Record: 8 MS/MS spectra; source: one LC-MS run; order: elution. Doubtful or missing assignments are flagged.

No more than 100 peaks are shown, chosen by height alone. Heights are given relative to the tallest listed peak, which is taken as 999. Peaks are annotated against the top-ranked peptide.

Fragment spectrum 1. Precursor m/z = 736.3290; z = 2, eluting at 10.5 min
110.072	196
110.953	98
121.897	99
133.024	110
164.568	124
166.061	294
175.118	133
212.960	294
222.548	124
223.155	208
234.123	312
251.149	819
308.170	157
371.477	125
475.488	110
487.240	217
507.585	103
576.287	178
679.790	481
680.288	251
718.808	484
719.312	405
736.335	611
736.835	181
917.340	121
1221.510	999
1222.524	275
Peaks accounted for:
175.12 y1 +R
576.29 y4 +AW(ox)Q
1221.51 y10
679.79 y11^2 +H
251.15 b2 +LH
308.17 b3 +G
487.24 y3-H2O
223.16 a2
110.07 imm(H)
680.29 y11^2 13C
1222.52 y10 13C
Likeliest peptide: LHGSEDQEAW(ox)QR
How sure: 0.40

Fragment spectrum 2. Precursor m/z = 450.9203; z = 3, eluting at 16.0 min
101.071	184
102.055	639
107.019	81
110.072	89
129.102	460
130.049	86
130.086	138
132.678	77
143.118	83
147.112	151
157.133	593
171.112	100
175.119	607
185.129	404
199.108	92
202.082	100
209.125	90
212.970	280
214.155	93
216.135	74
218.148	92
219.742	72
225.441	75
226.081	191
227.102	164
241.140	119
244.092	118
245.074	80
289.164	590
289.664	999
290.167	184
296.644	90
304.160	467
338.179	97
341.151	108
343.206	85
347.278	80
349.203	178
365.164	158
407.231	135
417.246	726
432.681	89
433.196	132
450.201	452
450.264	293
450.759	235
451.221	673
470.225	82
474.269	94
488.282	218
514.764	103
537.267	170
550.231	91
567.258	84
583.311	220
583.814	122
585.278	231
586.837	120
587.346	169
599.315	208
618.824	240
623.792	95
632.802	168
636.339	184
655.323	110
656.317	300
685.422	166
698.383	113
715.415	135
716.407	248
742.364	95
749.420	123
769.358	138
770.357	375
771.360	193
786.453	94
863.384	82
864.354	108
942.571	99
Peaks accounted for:
147.11 y1 +K
218.15 y2 +A
537.27 y5 +TAM(ox)
636.34 y6 +V
749.42 y7 +I
583.31 y11^2
618.82 y12^2 +A
185.13 b2 +IA
129.10 y1-H2O
130.09 y1-NH3
685.42 y7-CH4SO
474.27 y9-NH3^2
586.84 y12-CH4SO^2
349.20 b7-NH3^2
157.13 a2
583.81 y11^2 13C
Likeliest peptide: IASNSKIVTAM(ox)AK with an M+1 precursor
How sure: 0.99
Calculated mass: 1348.7384 Da
Backbone bonds with an ion: 7 of 12

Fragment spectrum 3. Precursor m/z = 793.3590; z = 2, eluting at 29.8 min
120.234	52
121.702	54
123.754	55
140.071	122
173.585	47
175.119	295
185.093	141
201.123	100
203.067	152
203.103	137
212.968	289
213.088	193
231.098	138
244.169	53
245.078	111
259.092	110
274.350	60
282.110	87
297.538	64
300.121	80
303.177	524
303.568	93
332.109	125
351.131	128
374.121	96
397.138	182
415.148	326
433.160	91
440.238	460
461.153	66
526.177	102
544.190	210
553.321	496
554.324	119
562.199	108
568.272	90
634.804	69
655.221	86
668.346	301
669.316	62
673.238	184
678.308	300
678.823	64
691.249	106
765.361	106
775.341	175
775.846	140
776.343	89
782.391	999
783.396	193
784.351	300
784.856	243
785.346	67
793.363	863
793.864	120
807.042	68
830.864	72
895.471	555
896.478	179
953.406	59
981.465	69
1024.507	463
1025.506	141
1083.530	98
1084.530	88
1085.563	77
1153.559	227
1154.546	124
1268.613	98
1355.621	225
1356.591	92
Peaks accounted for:
175.12 y1 +R
303.18 y2 +Q
440.24 y3 +H
553.32 y4 +L
668.35 y5 +D
782.39 y6 +N
895.47 y7 +I
1024.51 y8 +E
1153.56 y9 +E
634.80 y10^2 +D
1355.62 y11 +S
678.31 y11^2
231.10 b2 +ET
433.16 b4 +SD
562.20 b5 +E
691.25 b6 +E
765.36 y6-NH3
568.27 y9-H2O^2
669.32 y11-H2O^2
213.09 b2-H2O
300.12 b3-H2O
415.15 b4-H2O
544.19 b5-H2O
673.24 b6-H2O
203.10 a2
784.35 p-H2O^2
793.36 p^2
203.07 internal SD
245.08 internal DE
259.09 internal EE
332.11 internal SDE
374.12 internal DEE
461.15 internal SDEE
554.32 y4 13C
783.40 y6 13C
784.86 p-H2O^2 13C
793.86 p^2 13C
896.48 y7 13C
1025.51 y8 13C
Likeliest peptide: ETSDEEINDLHQR
How sure: 0.99
Calculated mass: 1584.7016 Da
Backbone bonds with an ion: 11 of 12
Source protein: Epoxide hydrolase 1 (EPHX1, A0A3Q1M9R4)
Location: 113-125

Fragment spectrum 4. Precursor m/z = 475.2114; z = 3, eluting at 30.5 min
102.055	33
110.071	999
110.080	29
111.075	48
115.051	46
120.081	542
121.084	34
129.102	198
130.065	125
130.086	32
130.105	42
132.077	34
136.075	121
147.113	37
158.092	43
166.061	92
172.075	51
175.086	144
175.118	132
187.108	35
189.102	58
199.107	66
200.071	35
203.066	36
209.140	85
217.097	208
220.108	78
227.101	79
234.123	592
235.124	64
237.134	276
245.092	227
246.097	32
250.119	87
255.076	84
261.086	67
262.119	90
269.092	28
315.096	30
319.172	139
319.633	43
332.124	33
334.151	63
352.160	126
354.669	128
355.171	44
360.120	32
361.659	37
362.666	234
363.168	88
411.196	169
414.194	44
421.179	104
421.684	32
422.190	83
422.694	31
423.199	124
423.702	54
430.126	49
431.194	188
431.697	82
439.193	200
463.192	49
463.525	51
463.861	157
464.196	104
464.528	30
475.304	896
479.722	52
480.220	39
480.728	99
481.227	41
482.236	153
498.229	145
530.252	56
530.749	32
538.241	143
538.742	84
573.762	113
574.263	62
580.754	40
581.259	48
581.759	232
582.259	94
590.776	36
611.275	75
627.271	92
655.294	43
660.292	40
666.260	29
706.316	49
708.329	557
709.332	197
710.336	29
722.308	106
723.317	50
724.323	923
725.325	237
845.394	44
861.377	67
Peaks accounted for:
175.12 y1 +R
319.17 y3 +GS
482.24 y4 +Y
611.28 y5 +E
724.32 y6 +P(ox)
362.67 y6^2
861.38 y7 +H
431.19 y7^2
480.73 y8^2 +V
538.24 y9^2 +D
581.76 y10^2 +S
655.29 y11^2 +F
262.12 b2 +NF
158.09 y1-NH3
706.32 y6-H2O
422.19 y7-H2O^2
245.09 b2-NH3
332.12 b3-NH3
463.19 b8-NH3^2
234.12 a2
203.07 internal SD
209.14 internal VH-CO
237.13 internal VH
352.16 internal DVH
439.19 internal SDVH
102.06 imm(E)
110.07 imm(H)
120.08 imm(F)
136.08 imm(Y)
111.08 imm(H) 13C
121.08 imm(F) 13C
235.12 a2 13C
246.10 b2-NH3 13C
363.17 y6^2 13C
422.69 y7-H2O^2 13C
431.70 y7^2 13C
481.23 y8^2 13C
538.74 y9^2 13C
582.26 y10^2 13C
725.33 y6 13C
Likeliest peptide: NFSDVHP(ox)EYGSR
How sure: 0.40
Other contenders: NFSDVH(ox)PEYGSR (0.30)

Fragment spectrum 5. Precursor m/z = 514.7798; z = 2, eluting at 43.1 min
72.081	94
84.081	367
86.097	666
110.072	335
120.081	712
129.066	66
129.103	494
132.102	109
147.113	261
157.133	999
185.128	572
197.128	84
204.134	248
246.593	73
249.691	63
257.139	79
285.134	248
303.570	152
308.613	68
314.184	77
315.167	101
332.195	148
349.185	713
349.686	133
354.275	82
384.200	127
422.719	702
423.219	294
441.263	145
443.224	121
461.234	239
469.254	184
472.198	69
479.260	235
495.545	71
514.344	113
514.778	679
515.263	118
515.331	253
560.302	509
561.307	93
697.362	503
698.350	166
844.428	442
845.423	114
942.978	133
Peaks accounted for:
147.11 y1 +K
204.13 y2 +G
461.23 y4 +EQ
560.30 y5 +V
844.43 y7 +FH
422.72 y7^2
479.26 y8^2 +L
185.13 b2 +AL
332.20 b3 +F
469.25 b4 +H
697.36 b6 +VE
349.19 b6^2
129.10 y1-H2O
315.17 y3-NH3
443.22 y4-H2O
314.18 b3-H2O
157.13 a2
441.26 a4
514.78 p^2
257.14 internal FH-CO
285.13 internal FH
384.20 internal FHV
72.08 imm(V)
84.08 imm(K-NH3)
86.10 imm(L/I)
110.07 imm(H)
120.08 imm(F)
349.69 b6^2 13C
423.22 y7^2 13C
561.31 y5 13C
Likeliest peptide: ALFHVEQGK
How sure: 0.99
Calculated mass: 1027.5451 Da
Backbone bonds with an ion: 8 of 8
Source protein: Isoaspartyl peptidase/L-asparaginase (ASRGL1, Q32LE5)
Location: 234-242

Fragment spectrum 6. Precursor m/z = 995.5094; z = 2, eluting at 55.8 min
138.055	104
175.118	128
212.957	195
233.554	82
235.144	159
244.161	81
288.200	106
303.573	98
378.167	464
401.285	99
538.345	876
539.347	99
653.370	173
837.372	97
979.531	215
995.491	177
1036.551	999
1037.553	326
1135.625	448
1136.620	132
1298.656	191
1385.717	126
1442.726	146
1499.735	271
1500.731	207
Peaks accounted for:
175.12 y1 +R
288.20 y2 +L
401.29 y3 +I
538.35 y4 +H
653.37 y5 +N(deam)
979.53 y8 +PTQ
1036.55 y9 +G
1135.63 y10 +V
1385.72 y12 +SY
1442.73 y13 +G
1499.74 y14 +G
378.17 b3 +YVD
837.37 b8-H2O
235.14 a2
539.35 y4 13C
1037.55 y9 13C
1136.62 y10 13C
1500.73 y14 13C
Likeliest peptide: YVDLGGSYVGPTQN(deam)HILR
How sure: 0.98
Calculated mass: 1988.9956 Da
Backbone bonds with an ion: 12 of 17
Source protein: Amine oxidase [flavin-containing] B (MAOB, P56560)
Location: 53-70

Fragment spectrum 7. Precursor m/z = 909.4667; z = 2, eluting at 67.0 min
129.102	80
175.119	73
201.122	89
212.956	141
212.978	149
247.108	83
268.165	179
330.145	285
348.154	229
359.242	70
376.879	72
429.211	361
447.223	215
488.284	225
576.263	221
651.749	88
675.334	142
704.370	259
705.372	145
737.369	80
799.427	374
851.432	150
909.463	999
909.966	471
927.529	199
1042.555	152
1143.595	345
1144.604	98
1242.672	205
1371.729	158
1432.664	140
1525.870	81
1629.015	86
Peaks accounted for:
175.12 y1 +R
359.24 y3 +AL
488.28 y4 +E
799.43 y7 +PVD
927.53 y8 +K
1042.56 y9 +D
1143.60 y10 +T
1242.67 y11 +V
1371.73 y12 +E
247.11 b2 +(fo)-FA
348.15 b3 +T
447.22 b4 +V
576.26 b5 +E
675.33 b6 +V
330.15 b3-H2O
429.21 b4-H2O
909.46 p^2
201.12 internal TV
909.97 p^2 13C
1144.60 y10 13C
Likeliest peptide: (fo)-FATVEVTDKPVDEALR
How sure: 0.90
Calculated mass: 1816.9207 Da
Backbone bonds with an ion: 11 of 15

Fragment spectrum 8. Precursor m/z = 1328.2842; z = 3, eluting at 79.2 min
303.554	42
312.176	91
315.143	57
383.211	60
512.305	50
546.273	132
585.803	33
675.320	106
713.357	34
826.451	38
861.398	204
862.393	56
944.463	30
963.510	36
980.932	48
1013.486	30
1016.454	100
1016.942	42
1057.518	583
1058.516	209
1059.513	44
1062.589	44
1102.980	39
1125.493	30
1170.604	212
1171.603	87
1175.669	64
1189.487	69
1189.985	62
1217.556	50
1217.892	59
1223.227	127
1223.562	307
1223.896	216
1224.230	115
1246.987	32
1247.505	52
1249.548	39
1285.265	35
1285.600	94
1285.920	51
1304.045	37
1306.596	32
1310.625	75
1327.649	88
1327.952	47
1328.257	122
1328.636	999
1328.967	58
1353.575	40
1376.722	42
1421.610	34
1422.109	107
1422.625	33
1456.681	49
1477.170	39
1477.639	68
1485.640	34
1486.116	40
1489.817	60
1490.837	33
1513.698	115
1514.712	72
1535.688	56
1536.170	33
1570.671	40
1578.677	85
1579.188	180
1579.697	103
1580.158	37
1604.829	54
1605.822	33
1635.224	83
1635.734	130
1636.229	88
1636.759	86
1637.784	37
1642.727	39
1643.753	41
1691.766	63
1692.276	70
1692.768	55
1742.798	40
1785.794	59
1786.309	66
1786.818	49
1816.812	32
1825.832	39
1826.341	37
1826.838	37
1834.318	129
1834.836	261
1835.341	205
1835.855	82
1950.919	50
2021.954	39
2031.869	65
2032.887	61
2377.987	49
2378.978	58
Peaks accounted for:
312.18 y2 +HR
383.21 y3 +A
546.27 y4 +Y
675.32 y5 +E
861.40 y6 +W
1057.52 y8 +PV
1170.60 y9 +L
585.80 y9^2
1285.60 y10 +D
1456.68 y12 +GN
1513.70 y13 +G
1642.73 y14 +E
1816.81 y15 +C(pam)
980.93 y17^2 +GS
2031.87 y18 +A
1016.45 y18^2
2377.99 y21 +C(pam)GD
1189.49 y21^2
1246.99 y22^2 +D
1421.61 y25^2 +HVI
1485.64 y26^2 +Q
1578.68 y28^2 +SV
1635.22 y29^2 +L
1691.77 y30^2 +L
1785.79 y32^2 +ST
1834.32 y33^2 +P
1223.23 y33^3
315.14 b3 +GAW
713.36 b7
826.45 b8 +L
1376.72 b13
1489.82 b14 +I
1604.83 b15 +D
1950.92 b18 +C(pam)GD
2021.95 b19 +A
1825.83 y33-NH3^2
512.31 internal PSTLL
1058.52 y8 13C
1059.51 y8 13C2
1171.60 y9 13C
1189.99 y21^2 13C
1223.56 y33^3 13C
1223.90 y33^3 13C2
1224.23 y33^3 13C3
1422.11 y25^2 13C
1514.71 y13 13C
1579.19 y28^2 13C
1579.70 y28^2 13C2
1605.82 b15 13C
1635.73 y29^2 13C
1636.23 y29^2 13C2
1692.28 y30^2 13C
1692.77 y30^2 13C2
1786.31 y32^2 13C
1786.82 y32^2 13C2
1826.34 y33-NH3^2 13C
1826.84 y33-NH3^2 13C2
2032.89 y18 13C
2378.98 y21 13C
Likeliest peptide: GAWPSTLLSVQHVIDC(pam)GDAGSC(pam)EGGNDLPVWEYAHR with an M+1 precursor
How sure: 0.99
Calculated mass: 3980.8210 Da
Backbone bonds with an ion: 24 of 35
Source protein: Cathepsin Z (CTSZ, P05689)
Location: 112-147

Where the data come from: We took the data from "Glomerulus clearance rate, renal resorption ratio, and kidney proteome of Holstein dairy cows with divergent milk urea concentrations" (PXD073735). The sample was sourced from Bos taurus. The sample: strain: German Holstein; material: kidney cortex and medulla; medium: total mixed ration, 15% crude protein. Protein cleavage by trypsin. Instrument for these spectra: Q Exactive HF.